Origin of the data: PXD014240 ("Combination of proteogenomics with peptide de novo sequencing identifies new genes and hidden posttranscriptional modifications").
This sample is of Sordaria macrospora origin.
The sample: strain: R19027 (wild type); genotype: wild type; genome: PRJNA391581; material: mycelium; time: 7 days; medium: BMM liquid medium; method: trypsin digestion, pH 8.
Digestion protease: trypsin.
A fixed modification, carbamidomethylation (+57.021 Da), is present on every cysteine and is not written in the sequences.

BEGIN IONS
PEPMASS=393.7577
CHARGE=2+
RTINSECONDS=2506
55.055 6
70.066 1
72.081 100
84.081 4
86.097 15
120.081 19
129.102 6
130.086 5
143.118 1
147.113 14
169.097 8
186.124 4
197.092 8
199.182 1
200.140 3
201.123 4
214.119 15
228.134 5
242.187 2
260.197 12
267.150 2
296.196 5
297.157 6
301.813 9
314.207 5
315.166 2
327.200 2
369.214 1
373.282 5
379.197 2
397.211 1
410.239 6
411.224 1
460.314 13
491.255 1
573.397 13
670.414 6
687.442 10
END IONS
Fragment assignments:
147.113 y1
260.197 y2
373.282 y3
460.314 y4
573.397 y5
687.442 y6
214.119 b2
327.200 b3
129.102 y1-H2O
130.086 y1-NH3
242.187 y2-H2O
670.414 y6-NH3
197.092 b2-NH3
397.211 b4-NH3
186.124 a2
200.140 internal NL-CO
201.123 internal LS
228.134 internal NL
296.196 internal LSI-H2O
297.157 internal NLS-H2O
314.207 internal LSI
315.166 internal NLS
72.081 imm V
84.081 imm K-NH3
86.097 imm L/I
Sequences that fit:
* VNLSILK: confident, 98%
Mods: none; Theoretical neutral mass: 785.5011 Da; Mass error: -0.3 ppm; Share of listed intensity explained: 82%; Bond coverage: 6 of 6; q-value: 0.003; Specificity: one end was not made by the enzyme; Order not shown by the fragments: none